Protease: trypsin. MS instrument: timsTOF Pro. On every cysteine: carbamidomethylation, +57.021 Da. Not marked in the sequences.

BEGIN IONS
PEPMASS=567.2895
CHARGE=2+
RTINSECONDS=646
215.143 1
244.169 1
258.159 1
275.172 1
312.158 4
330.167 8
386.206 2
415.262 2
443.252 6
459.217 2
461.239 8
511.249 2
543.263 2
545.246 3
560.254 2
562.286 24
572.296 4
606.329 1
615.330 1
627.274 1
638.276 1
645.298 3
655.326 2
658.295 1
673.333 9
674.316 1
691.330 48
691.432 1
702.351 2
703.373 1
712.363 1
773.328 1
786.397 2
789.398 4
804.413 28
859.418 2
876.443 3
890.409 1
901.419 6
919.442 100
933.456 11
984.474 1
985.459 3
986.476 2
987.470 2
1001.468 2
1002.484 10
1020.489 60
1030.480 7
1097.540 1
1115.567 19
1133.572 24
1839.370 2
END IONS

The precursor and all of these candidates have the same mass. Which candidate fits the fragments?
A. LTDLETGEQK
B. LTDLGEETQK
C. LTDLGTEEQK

LTDLETGEQK, candidate A.

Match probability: 99%
Assignments: b2 at 215.143, y2 at 275.172, b3-18 at 312.158, b3 at 330.167, y3-18 at 386.206, b4 at 443.252, y4 at 461.239, y5 at 562.286, b5 at 572.296, b6-18 at 655.326, y6 at 691.330, b7-18 at 712.363, y7-18 at 786.397, y7 at 804.413, b8 at 859.418, y8 at 919.442, b9 at 987.470, y9-18 at 1002.484, y9 at 1020.489, precursor at 1133.572